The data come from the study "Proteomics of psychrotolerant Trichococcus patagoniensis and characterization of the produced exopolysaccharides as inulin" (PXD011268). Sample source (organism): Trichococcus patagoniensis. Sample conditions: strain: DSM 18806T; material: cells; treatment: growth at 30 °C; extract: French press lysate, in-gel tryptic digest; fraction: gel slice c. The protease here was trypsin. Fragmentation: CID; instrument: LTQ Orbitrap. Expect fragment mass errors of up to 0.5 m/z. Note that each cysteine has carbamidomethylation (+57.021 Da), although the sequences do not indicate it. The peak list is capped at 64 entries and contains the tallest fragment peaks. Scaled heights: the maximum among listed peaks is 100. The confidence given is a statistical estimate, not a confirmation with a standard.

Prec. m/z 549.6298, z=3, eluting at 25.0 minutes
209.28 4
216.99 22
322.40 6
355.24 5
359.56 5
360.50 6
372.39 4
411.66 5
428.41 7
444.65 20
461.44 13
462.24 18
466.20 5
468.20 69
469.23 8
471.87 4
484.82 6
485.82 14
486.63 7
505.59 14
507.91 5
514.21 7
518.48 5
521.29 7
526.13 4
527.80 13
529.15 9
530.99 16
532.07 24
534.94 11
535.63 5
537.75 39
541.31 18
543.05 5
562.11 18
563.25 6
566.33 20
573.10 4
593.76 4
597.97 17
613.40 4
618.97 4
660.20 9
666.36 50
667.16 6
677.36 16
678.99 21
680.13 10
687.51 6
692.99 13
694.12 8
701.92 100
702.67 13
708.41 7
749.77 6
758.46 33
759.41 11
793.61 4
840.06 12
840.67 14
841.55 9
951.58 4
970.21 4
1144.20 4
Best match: MLAHLLKYDTTQGR
ID confidence: almost certain
Also possible: none close
PTMs: none
Monoisotopic mass: 1645.8610 Da
Cleavages seen: 10 of 13
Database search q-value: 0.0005
Species: Trichococcus patagoniensis
Neutral mass: 1645.868 Da
Assigned peaks: 444.65: y11³⁺ | 461.44: y4 | 468.20: y12³⁺ | 484.82: y8²⁺ | 485.82: b8²⁺ | 541.31: y9²⁺ | 562.11: y5 | 563.25: y5+i | 566.33: b5 | 593.76: b10²⁺ | 597.97: y10²⁺ | 666.36: y11²⁺ | 677.36: y6 | 692.99: y12-H2O²⁺ | 701.92: y12²⁺ | 708.41: b12²⁺ | 758.46: y13²⁺